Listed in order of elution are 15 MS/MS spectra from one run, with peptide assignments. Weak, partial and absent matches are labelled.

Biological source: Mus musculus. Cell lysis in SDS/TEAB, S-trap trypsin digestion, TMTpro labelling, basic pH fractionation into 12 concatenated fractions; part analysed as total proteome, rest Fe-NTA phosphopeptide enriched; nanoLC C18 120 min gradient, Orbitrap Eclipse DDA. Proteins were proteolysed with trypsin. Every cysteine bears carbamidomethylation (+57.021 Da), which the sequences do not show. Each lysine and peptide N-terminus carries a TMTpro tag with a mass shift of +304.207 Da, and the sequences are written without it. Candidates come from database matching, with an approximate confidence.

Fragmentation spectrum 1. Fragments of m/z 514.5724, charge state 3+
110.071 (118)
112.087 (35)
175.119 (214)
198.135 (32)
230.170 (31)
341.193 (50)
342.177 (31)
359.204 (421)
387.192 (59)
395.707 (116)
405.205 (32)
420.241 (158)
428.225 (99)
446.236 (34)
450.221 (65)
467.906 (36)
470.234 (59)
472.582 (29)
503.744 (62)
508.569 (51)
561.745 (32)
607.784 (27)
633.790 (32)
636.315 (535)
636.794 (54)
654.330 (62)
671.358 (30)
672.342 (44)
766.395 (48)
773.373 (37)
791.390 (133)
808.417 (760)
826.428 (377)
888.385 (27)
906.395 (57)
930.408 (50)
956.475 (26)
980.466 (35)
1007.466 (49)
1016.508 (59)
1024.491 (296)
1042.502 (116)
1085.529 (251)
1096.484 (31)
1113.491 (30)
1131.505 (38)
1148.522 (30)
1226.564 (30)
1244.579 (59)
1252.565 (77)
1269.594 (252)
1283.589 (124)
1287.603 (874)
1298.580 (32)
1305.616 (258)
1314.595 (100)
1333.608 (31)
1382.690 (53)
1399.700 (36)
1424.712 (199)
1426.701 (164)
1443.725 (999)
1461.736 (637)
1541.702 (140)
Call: DTDHSRS[+79.9663]PSR
Probability: 98%
Next best: n/a
Peak assignments: 110.071 imm H, 112.087 imm R-NH3, 175.119 y1, 341.193 y3-H2O, 342.177 y3-NH3, 359.204 y3, 387.192 b4++, 420.241 b1, 428.225 y4-H3PO4, 508.569 parent-H2O+++, 636.315 b3, 671.358 y6-H3PO4, 773.373 b4, 808.417 y7-H3PO4, 888.385 y7-H2O, 906.395 y7, 1016.508 b6, 1024.491 y9-H3PO4, 1085.529 b7-H3PO4, 1541.702 parent

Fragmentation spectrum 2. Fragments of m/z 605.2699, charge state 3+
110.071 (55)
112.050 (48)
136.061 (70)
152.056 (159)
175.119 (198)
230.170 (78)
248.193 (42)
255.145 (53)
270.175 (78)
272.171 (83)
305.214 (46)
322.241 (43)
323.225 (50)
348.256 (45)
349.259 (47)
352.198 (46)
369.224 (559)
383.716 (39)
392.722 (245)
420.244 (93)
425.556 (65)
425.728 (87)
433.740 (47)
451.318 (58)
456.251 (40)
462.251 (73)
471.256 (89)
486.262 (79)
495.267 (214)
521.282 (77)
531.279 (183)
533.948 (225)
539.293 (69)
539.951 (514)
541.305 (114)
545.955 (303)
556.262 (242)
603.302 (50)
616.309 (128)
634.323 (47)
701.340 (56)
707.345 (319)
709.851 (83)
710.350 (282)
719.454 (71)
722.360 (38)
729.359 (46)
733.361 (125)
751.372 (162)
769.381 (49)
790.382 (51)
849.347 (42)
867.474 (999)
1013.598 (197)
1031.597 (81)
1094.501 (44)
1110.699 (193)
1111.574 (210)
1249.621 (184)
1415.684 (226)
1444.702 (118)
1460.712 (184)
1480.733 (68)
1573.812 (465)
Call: ARHDT[+79.9663]PDTS[+79.9663]PPR
Probability: 55%
Next best: ARHDT[+79.9663]PDT[+79.9663]SPPR (prob. 45%)
Peak assignments (best match): 110.071 imm H, 175.119 y1, 255.145 y2-NH3, 272.171 y2, 305.214 tag ion, 348.256 a1, 352.198 y3-NH3, 369.224 y3, 383.716 b4-H2O++, 392.722 b4++, 539.293 y5-H3PO4, 751.372 y7-H3PO4, 849.347 y7, 867.474 b5-H3PO4

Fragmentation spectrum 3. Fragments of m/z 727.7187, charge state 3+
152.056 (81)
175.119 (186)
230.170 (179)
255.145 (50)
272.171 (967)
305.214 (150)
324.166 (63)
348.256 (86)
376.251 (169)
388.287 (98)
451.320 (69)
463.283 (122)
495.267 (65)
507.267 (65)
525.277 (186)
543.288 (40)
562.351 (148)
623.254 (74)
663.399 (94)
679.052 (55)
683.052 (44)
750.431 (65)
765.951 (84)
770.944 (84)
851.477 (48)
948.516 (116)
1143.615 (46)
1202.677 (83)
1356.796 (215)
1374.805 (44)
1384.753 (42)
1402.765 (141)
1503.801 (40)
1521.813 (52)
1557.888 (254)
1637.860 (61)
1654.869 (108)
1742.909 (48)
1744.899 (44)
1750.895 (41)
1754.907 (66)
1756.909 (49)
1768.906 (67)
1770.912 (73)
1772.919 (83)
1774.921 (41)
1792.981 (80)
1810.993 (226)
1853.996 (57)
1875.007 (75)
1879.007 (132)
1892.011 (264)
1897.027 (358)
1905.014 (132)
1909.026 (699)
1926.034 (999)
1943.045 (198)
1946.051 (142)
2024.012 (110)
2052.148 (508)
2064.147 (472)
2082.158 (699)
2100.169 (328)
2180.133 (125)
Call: ASVTSTSTSKPSS[+79.9663]PR
Probability: 60%
Next best: ASVTSTSTS[+79.9663]KPSSPR (prob. 15%); ASVTSTS[+79.9663]TSKPSSPR (prob. 15%); ASVTSTST[+79.9663]SKPSSPR (prob. 10%)
Peak assignments (best match): 175.119 y1, 255.145 y2-NH3, 272.171 y2, 305.214 tag ion, 348.256 a1, 376.251 b1, 463.283 b2, 525.277 y5-H3PO4, 562.351 b3, 623.254 y5, 663.399 b4, 750.431 b5, 770.944 b10-H2O++, 851.477 b6, 1521.813 y12-H3PO4

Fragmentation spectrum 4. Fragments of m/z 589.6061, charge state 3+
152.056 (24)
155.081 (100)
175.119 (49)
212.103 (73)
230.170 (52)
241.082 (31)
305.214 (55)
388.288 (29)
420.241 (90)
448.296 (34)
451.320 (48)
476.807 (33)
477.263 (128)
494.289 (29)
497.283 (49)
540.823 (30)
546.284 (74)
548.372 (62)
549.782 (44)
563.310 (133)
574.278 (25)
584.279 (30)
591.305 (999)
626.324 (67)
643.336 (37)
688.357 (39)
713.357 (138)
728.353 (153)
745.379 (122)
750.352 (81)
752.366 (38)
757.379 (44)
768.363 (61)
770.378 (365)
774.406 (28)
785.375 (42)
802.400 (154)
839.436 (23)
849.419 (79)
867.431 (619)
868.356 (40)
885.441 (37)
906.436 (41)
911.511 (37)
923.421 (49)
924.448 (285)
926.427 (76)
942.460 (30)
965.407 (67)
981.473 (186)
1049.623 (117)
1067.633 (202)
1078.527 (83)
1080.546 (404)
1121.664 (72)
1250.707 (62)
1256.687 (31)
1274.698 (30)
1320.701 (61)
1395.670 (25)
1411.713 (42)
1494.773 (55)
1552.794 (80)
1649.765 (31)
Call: DGNPGGPGSERGPS[+79.9663]V
Probability: 95%
Next best: n/a
Peak assignments: 155.081 int(PG), 212.103 int(NP), 305.214 tag ion, 420.241 b1, 477.263 b2, 497.283 y5-H3PO4, 563.310 a3, 574.278 b3-NH3, 584.279 int(PGSERG), 591.305 b3, 626.324 y6-H3PO4, 688.357 b4, 713.357 y7-H3PO4, 728.353 b5-NH3, 745.379 b5, 770.378 y8-H3PO4, 774.406 a6, 785.375 b6-NH3, 802.400 b6, 867.431 y9-H3PO4, 868.356 y8, 924.448 y10-H3PO4, 965.407 y9, 981.473 y11-H3PO4, 1078.527 y12-H3PO4

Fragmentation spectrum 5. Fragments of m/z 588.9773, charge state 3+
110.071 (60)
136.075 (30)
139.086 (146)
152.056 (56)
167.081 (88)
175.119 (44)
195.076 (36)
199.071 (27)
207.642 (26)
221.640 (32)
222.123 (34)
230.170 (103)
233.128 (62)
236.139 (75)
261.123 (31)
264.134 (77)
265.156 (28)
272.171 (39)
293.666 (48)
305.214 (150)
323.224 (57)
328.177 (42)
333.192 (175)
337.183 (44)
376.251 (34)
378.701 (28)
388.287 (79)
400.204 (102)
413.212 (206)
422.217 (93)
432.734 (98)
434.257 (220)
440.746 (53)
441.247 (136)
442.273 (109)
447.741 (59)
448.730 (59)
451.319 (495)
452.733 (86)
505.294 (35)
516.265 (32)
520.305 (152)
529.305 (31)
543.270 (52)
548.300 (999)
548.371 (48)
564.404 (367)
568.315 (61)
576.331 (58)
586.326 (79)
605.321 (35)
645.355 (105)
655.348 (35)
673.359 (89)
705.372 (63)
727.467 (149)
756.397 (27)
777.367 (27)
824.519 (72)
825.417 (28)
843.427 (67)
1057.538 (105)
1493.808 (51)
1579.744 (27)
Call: HSGST[+79.9663]SPYLK
Probability: 65%
Next best: HSGSTS[+79.9663]PYLK (prob. 30%)
Peak assignments (best match): 110.071 imm H, 136.075 imm Y, 221.640 b1++, 265.156 b2++, 293.666 b3++, 305.214 tag ion, 328.177 b4-H2O++, 337.183 b4++, 378.701 b5-H3PO4++, 422.217 b6-H3PO4++, 442.273 b1, 451.319 y1, 529.305 b2, 564.404 y2, 568.315 b3-H2O, 586.326 b3, 655.348 b4-H2O, 673.359 b4, 727.467 y3, 756.397 b5-H3PO4, 824.519 y4, 843.427 b6-H3PO4

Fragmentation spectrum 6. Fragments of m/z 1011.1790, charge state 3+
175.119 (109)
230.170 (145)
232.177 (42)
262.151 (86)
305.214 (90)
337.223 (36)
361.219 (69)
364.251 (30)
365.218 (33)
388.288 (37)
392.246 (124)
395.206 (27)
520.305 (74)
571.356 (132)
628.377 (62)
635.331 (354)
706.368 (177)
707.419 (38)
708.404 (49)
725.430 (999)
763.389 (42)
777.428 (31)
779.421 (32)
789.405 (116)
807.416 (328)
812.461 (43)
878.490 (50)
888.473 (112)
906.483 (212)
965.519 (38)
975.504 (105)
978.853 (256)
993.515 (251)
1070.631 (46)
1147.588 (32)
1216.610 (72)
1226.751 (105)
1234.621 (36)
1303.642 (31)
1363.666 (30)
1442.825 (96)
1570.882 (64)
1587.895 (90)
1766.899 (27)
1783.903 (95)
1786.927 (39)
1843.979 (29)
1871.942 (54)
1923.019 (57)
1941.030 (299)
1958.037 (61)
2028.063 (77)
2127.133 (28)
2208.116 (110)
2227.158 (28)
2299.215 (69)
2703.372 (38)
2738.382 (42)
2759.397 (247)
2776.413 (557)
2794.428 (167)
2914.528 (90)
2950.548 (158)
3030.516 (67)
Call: SQDATVSPGSEQSEKS[+79.9663]PGPIVSR
Probability: 70%
Next best: SQDATVSPGSEQS[+79.9663]EKSPGPIVSR (prob. 30%)
Peak assignments (best match): 175.119 y1, 262.151 y2, 305.214 tag ion, 361.219 y3, 364.251 a1, 365.218 int(PGPI), 392.246 b1, 520.305 b2, 571.356 y5, 628.377 y6, 635.331 b3, 706.368 b4, 707.419 y7-H2O, 708.404 y7-NH3, 725.430 y7, 779.421 a5, 789.405 b5-H2O, 807.416 b5, 878.490 a6, 888.473 b6-H2O, 906.483 b6, 965.519 a7, 975.504 b7-H2O, 993.515 b7, 1147.588 b9, 1216.610 b10-H2O, 1226.751 y9-H3PO4, 1234.621 b10, 1363.666 b11, 1442.825 y11-H3PO4, 1570.882 y12-H3PO4, 1843.979 y15-H3PO4, 1941.030 y16-H3PO4, 2028.063 y17-H3PO4, 2127.133 y18-H3PO4, 2299.215 y20-H3PO4

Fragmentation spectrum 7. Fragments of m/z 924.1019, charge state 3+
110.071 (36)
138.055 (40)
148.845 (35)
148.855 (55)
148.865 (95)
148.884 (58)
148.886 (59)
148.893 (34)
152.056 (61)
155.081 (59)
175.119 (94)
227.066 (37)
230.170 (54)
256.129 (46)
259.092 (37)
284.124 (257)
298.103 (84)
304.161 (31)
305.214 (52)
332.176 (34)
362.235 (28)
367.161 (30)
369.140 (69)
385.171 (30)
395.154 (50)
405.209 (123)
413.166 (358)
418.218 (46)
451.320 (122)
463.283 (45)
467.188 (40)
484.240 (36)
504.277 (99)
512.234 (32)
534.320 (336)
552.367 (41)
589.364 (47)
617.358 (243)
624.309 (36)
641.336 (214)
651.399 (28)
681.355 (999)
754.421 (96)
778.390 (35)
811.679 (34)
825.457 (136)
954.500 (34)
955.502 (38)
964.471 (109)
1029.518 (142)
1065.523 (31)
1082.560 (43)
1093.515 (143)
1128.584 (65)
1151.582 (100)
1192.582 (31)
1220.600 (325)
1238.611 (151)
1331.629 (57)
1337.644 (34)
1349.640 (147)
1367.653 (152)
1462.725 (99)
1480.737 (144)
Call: GTAM[+15.9949]PGEEVLESS[+79.9663]QEALHVTER
Probability: 90%
Next best: GTAM[+15.9949]PGEEVLES[+79.9663]SQEALHVTER (prob. 10%)
Peak assignments (best match): 110.071 imm H, 155.081 int(PG), 175.119 y1, 259.092 int(EE), 284.124 int(PGE), 304.161 y2, 305.214 tag ion, 362.235 b1, 405.209 y3, 413.166 int(PGEE), 463.283 b2, 504.277 y4, 512.234 int(PGEEV), 534.320 b3, 617.358 b4-CH4SO, 624.309 y5-NH3, 641.336 y5, 681.355 b4, 754.421 y6, 825.457 y7, 954.500 y8, 955.502 y8 M+1, 964.471 b7, 1029.518 b8-CH4SO, 1065.523 y9-NH3, 1082.560 y9, 1093.515 b8, 1128.584 b9-CH4SO, 1151.582 y10-H3PO4, 1192.582 b9, 1238.611 y11-H3PO4, 1367.653 y12-H3PO4, 1480.737 y13-H3PO4

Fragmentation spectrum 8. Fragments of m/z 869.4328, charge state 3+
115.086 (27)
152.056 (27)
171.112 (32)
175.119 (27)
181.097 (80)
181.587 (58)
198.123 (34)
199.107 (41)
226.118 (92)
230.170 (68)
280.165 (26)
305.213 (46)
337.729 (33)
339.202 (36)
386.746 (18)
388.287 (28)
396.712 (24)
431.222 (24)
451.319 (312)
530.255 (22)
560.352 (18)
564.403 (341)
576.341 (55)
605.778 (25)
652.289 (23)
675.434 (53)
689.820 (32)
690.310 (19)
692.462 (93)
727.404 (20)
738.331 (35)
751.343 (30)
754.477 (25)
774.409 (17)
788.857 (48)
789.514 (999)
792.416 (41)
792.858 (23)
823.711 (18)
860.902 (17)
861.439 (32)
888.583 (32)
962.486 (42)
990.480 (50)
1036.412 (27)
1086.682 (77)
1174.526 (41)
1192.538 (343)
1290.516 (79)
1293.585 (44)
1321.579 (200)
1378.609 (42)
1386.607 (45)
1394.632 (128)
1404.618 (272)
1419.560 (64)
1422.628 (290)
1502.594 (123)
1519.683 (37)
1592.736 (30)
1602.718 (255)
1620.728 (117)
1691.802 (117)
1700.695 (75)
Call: RDSES[+79.9663]ESDETPTVPQLK
Probability: 95%
Next best: n/a
Peak assignments: 171.112 int(TP-CO), 181.097 int(TP-H2O), 198.123 int(PQ-CO), 199.107 int(TP), 226.118 int(PQ), 280.165 b2-NH3++, 305.213 tag ion, 339.202 int(PQL), 386.746 y4-NH3++, 396.712 b4++, 431.222 b5-H3PO4++, 451.319 y1, 564.403 y2, 576.341 b2, 675.434 y3-NH3, 692.462 y3, 774.409 b4-H2O, 789.514 y4, 792.416 b4, 861.439 b5-H3PO4, 888.583 y5, 990.480 b6-H3PO4, 1086.682 y7, 1192.538 b8-H3PO4, 1290.516 b8, 1321.579 b9-H3PO4, 1419.560 b9, 1422.628 b10-H3PO4, 1502.594 b10-H2O, 1519.683 b11-H3PO4, 1620.728 b12-H3PO4, 1700.695 b12-H2O

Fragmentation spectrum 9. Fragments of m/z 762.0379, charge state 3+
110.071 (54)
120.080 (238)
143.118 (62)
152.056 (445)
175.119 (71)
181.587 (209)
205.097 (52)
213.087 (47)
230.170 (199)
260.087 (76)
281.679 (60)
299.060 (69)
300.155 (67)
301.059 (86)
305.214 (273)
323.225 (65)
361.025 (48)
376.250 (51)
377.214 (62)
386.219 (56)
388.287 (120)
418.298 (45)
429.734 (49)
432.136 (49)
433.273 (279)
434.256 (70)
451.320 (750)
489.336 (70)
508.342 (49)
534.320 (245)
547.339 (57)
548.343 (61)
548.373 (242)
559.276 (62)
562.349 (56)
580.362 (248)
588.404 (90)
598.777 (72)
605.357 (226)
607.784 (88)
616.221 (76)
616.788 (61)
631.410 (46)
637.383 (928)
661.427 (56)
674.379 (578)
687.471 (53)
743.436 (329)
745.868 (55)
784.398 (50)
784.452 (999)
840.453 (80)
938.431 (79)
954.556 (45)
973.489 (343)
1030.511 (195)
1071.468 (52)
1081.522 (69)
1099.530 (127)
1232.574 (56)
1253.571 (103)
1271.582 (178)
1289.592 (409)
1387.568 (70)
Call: QTAS[+79.9663]PSDGSDGIFGEK
Probability: 99%
Next best: n/a
Peak assignments: 120.080 imm F, 205.097 int(FG), 260.087 int(SDG), 281.679 y2-H2O++, 305.214 tag ion, 433.273 b1, 451.320 y1, 534.320 b2, 562.349 y2-H2O, 580.362 y2, 605.357 b3, 637.383 y3, 674.379 b4-H3PO4, 784.452 y4, 938.431 b6-H2O, 954.556 y6, 973.489 b7-H3PO4, 1030.511 b8-H3PO4, 1071.468 b7, 1232.574 b10-H3PO4, 1289.592 b11-H3PO4, 1387.568 b11

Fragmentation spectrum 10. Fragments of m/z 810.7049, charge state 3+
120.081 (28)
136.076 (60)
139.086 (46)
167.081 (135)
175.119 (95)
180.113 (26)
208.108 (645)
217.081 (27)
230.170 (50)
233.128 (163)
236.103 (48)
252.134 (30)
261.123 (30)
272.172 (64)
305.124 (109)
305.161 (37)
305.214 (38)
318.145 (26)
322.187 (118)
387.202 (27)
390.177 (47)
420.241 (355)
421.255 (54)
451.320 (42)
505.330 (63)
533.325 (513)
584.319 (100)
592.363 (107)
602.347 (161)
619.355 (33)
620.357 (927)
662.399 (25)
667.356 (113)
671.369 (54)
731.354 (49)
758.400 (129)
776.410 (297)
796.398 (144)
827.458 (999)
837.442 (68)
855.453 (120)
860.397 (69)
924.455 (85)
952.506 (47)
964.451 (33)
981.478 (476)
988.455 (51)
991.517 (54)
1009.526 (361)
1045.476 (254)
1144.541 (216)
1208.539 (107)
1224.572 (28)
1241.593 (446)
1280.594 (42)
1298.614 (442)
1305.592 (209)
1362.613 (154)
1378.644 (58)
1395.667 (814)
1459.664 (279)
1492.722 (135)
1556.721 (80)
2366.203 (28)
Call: DLSSS[+79.9663]PPGPYGQEM[+15.9949]YVFR
Probability: 80%
Next best: DLSS[+79.9663]SPPGPYGQEM[+15.9949]YVFR (prob. 20%)
Peak assignments (best match): 120.081 imm F, 136.076 imm Y, 175.119 y1, 252.134 int(PPG), 305.161 y2-NH3, 305.214 tag ion, 318.145 int(GPY), 322.187 y2, 420.241 b1, 421.255 y3, 505.330 a2, 533.325 b2, 584.319 y4, 592.363 a3, 602.347 b3-H2O, 620.357 b3, 667.356 y5-CH4SO, 731.354 y5, 776.410 b5-H3PO4, 796.398 y6-CH4SO, 860.397 y6, 924.455 y7-CH4SO, 981.478 y8-CH4SO, 988.455 y7, 1045.476 y8, 1144.541 y9-CH4SO, 1208.539 y9, 1241.593 y10-CH4SO, 1298.614 y11-CH4SO, 1305.592 y10, 1362.613 y11, 1395.667 y12-CH4SO, 1459.664 y12, 1492.722 y13-CH4SO, 1556.721 y13

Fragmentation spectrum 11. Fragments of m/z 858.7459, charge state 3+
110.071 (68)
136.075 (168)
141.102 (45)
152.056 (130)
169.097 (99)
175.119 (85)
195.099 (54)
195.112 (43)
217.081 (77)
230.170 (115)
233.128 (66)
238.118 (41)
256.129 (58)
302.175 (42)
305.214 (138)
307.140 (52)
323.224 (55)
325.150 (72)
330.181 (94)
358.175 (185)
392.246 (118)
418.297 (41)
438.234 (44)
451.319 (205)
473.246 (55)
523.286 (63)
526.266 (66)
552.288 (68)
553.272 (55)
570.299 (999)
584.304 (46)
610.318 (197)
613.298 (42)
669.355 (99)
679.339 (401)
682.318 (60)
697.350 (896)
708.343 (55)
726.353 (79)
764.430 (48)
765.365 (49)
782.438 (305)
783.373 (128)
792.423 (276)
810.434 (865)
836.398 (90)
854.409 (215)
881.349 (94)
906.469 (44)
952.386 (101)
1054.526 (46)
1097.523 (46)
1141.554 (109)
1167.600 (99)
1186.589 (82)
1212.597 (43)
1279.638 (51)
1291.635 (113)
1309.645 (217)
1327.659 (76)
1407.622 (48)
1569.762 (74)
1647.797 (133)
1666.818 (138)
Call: SMSSIPPYPASSLAGSS[+79.9663]PPGSGR
Probability: 85%
Next best: SMSSIPPYPASSLAGS[+79.9663]SPPGSGR (prob. 15%)
Peak assignments (best match): 136.075 imm Y, 141.102 int(PA-CO), 169.097 int(PA), 175.119 y1, 195.112 int(PP), 238.118 int(PAS-H2O), 256.129 int(PAS), 305.214 tag ion, 358.175 int(PPY), 392.246 b1, 473.246 y5, 523.286 b2, 526.266 int(PPYPA), 552.288 y6-H2O, 553.272 y6-NH3, 570.299 y6, 610.318 b3, 613.298 int(PPYPAS), 669.355 a4, 679.339 b4-H2O, 697.350 b4, 726.353 y8-H3PO4, 782.438 a5, 783.373 y9-H3PO4, 792.423 b5-H2O, 810.434 b5, 854.409 y10-H3PO4, 881.349 y9, 952.386 y10, 1054.526 y12-H3PO4, 1141.554 y13-H3PO4, 1167.600 b8, 1212.597 y14-H3PO4, 1309.645 y15-H3PO4, 1407.622 y15, 1569.762 y17-H3PO4, 1666.818 y18-H3PO4

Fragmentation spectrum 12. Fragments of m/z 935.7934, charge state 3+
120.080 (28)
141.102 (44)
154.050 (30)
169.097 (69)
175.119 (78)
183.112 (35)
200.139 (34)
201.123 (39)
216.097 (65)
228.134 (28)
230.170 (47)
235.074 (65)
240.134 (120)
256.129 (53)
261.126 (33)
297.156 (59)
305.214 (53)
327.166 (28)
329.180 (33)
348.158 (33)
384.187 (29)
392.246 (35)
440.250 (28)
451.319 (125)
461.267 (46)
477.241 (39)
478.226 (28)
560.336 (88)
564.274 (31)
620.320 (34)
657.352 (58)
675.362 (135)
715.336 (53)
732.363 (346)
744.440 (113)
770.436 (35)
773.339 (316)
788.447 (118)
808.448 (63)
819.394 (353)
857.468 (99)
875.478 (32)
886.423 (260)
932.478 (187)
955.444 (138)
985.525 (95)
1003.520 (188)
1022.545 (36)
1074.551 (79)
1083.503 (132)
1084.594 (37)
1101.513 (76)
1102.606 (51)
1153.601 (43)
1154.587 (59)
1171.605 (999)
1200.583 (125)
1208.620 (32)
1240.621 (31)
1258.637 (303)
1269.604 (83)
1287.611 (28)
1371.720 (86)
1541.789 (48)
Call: SS[+79.9663]VDLSQVSM[+15.9949]LSPAALSPASSSQR
Probability: 95%
Next best: n/a
Peak assignments: 141.102 int(PA-CO), 169.097 int(PA), 175.119 y1, 183.112 int(LS-H2O), 200.139 int(QV-CO), 201.123 int(LS), 216.097 int(SQ), 228.134 int(QV), 235.074 int(SM[+15.9949]), 240.134 int(PAA), 256.129 int(SPA), 261.126 int(M[+15.9949]L), 305.214 tag ion, 327.166 int(SPAA), 329.180 int(LSQ), 348.158 int(SM[+15.9949]L), 392.246 b1, 440.250 int(PAALS), 461.267 b2-H3PO4, 477.241 y4, 560.336 b3-H3PO4, 564.274 y5, 675.362 b4-H3PO4, 715.336 y7-NH3, 732.363 y7, 773.339 b4, 788.447 b5-H3PO4, 819.394 y8, 875.478 b6-H3PO4, 886.423 b5, 932.478 y9, 955.444 b6-H2O, 1003.520 y10, 1074.551 y11, 1083.503 b7-H2O, 1101.513 b7, 1102.606 b8-H3PO4, 1153.601 y12-H2O, 1154.587 y12-NH3, 1171.605 y12, 1200.583 b8, 1240.621 y13-H2O, 1258.637 y13, 1269.604 b9-H2O, 1287.611 b9, 1371.720 y14, 1541.789 y16-CH4SO

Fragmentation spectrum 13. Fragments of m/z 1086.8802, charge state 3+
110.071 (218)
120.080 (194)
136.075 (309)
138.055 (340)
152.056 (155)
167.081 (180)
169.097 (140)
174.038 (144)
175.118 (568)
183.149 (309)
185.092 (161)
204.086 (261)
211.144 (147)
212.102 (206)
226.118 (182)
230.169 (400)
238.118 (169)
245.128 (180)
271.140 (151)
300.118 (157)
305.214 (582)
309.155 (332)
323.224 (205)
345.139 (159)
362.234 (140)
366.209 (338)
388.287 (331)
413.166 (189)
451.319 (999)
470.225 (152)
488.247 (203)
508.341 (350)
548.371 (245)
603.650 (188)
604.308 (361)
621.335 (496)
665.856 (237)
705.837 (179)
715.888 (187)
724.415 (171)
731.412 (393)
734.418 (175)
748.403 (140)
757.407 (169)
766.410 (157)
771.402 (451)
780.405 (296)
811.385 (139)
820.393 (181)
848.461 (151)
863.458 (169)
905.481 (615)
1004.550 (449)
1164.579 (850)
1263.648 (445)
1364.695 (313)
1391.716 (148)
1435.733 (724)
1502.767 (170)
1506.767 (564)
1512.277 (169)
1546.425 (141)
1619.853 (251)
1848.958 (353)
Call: GGSRS[+79.9663]PLQGADTQLAATVCVGNLPFTTR
Probability: 80%
Next best: GGS[+79.9663]RSPLQGADTQLAATVCVGNLPFTTR (prob. 15%)
Peak assignments (best match): 120.080 imm F, 175.118 y1, 183.149 int(PL-CO), 211.144 int(PL), 245.128 int(PF), 271.140 int(VGN), 305.214 tag ion, 345.139 int(DTQ), 362.234 b1, 366.209 b5-H3PO4++, 604.308 y5-NH3, 621.335 y5, 705.837 b11++, 731.412 b5-H3PO4, 734.418 y6, 771.402 b13-H3PO4++, 820.393 b13++, 848.461 y7, 863.458 b15-H3PO4++, 905.481 y8, 1004.550 y9, 1164.579 y10, 1263.648 y11, 1364.695 y12, 1435.733 y13, 1506.767 y14, 1619.853 y15, 1848.958 y17

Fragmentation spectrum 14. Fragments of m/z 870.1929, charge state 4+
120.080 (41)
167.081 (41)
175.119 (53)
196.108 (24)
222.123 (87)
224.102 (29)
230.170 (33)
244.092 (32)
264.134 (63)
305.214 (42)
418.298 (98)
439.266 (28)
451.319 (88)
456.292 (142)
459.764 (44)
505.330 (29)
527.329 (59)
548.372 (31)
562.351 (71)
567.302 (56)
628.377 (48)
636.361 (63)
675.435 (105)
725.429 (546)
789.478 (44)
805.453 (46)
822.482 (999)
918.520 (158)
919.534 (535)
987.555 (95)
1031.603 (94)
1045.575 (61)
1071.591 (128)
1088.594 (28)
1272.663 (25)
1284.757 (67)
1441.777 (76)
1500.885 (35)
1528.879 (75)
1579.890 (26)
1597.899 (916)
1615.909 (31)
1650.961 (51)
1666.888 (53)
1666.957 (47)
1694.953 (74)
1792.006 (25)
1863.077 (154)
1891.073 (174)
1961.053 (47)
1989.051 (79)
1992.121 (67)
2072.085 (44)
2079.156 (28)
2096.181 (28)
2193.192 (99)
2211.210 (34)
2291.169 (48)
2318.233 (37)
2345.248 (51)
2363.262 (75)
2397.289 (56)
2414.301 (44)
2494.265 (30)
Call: LSGINEIPRPFS[+79.9663]PPVTSNTS[+79.9663]PPPTAPLAR
Probability: 80%
Next best: LSGINEIPRPFS[+79.9663]PPVTSNT[+79.9663]SPPPTAPLAR (prob. 5%)
Peak assignments (best match): 120.080 imm F, 175.119 y1, 244.092 int(NE), 305.214 tag ion, 418.298 b1, 439.266 y4-NH3, 456.292 y4, 505.330 b2, 527.329 y5, 562.351 b3, 628.377 y6, 675.435 b4, 725.429 y7, 789.478 b5, 805.453 y8-NH3, 822.482 y8, 918.520 b6, 919.534 y9, 1031.603 b7, 1284.757 b9, 1500.885 a11, 1528.879 b11, 1597.899 b12-H3PO4, 1694.953 b13-H3PO4, 1792.006 b14-H3PO4, 1891.073 b15-H3PO4, 1961.053 a15, 1989.051 b15, 1992.121 b16-H3PO4, 2072.085 b16-H2O, 2079.156 b17-H3PO4, 2193.192 b18-H3PO4, 2291.169 b18

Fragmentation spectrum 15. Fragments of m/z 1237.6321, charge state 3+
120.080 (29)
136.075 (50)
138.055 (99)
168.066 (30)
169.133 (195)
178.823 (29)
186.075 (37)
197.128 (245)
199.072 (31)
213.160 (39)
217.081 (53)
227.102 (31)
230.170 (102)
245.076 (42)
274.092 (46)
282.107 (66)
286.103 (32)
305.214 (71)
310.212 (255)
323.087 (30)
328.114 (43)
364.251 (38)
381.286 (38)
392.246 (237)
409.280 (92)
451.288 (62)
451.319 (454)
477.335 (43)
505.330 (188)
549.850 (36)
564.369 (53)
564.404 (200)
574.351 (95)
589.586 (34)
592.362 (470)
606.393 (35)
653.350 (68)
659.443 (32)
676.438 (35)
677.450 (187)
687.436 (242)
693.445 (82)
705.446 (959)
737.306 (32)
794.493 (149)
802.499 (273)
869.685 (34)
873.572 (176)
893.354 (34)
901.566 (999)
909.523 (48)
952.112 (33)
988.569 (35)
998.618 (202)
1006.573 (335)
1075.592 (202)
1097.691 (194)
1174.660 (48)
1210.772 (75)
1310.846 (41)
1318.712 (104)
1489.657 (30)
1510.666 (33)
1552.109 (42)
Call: SISLPVPVLVEDTSSSSEYGSVS[+79.9663]PDTELK
Probability: 99%
Next best: n/a
Peak assignments: 136.075 imm Y, 169.133 int(PV-CO), 197.128 int(PV), 199.072 int(DT-H2O), 213.160 int(VL), 217.081 int(DT), 245.076 int(ED), 305.214 tag ion, 310.212 int(LPV), 364.251 a1, 392.246 b1, 409.280 int(VPVL), 451.319 y1, 477.335 a2, 505.330 b2, 564.369 a3, 564.404 y2, 574.351 b3-H2O, 592.362 b3, 653.350 int(PVLVED), 677.450 a4, 687.436 b4-H2O, 693.445 y3, 705.446 b4, 794.493 y4, 802.499 b5, 873.572 a6, 901.566 b6, 909.523 y5, 988.569 y6-H2O, 998.618 b7, 1006.573 y6, 1075.592 y7-H3PO4, 1097.691 b8, 1174.660 y8-H3PO4, 1210.772 b9, 1318.712 y10-H3PO4